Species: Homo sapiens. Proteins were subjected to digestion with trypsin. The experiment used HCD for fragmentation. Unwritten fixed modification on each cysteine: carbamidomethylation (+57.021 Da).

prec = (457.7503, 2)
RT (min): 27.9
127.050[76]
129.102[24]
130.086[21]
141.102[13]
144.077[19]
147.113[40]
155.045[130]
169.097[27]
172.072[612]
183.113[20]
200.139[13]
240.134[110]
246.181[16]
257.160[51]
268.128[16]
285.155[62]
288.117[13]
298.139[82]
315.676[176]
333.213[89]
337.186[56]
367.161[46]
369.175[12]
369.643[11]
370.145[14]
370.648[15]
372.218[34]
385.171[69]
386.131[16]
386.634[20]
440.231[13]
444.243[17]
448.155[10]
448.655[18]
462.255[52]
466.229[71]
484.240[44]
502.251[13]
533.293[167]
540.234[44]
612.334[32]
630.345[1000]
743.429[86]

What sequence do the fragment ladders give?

A neutral mass of 913.486 Da follows from the precursor at m/z 457.7503 with charge 2+.

The y series goes from the C-terminus, and its starting value is water plus a proton (19.018):
y1 147.113: +128.095 = K
y2 246.181: +99.068 = V
y3 333.213: +87.032 = S
y4 462.255: +129.042 = E
y5 533.293: +71.038 = A
y6 630.345: +97.052 = P
y7 743.429: +113.084 = L/I
The gap from the last y ion to the whole peptide (MH+) is 171.06, which corresponds to a gap that fits G + N (order open)

b series, reading in from the N-terminus, initial value a proton (1.007):
b2 172.072: +171.065 = a gap that fits G + N (order open)
b3 285.155: +113.083 = L/I

Reading, N- to C-terminus: <gap 171.065>LPAESVK (unresolved stretches are given as masses). L is written for L/I.

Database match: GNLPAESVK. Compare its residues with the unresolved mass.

The gap of 171.065 is GN, calculated 171.064.
The peptide's calculated mass is 913.487 Da.

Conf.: firm
Annotation: y1-H2O = 129.102, y1-NH3 = 130.086, PA-CO internal = 141.102, a2 = 144.077, y1 = 147.113, b2-NH3 = 155.045, PA internal = 169.097, b2 = 172.072, y2 = 246.181, a3 = 257.160, b3-NH3 = 268.128, b3 = 285.155, AES internal = 288.117, PAE internal = 298.139, y6^2 = 315.676, y3 = 333.213, y7^2 = 372.218, PAES internal = 385.171, y4-H2O = 444.243, y4 = 462.255, PAESV internal = 484.240, y5 = 533.293, y6-H2O = 612.334, y6 = 630.345, y7 = 743.429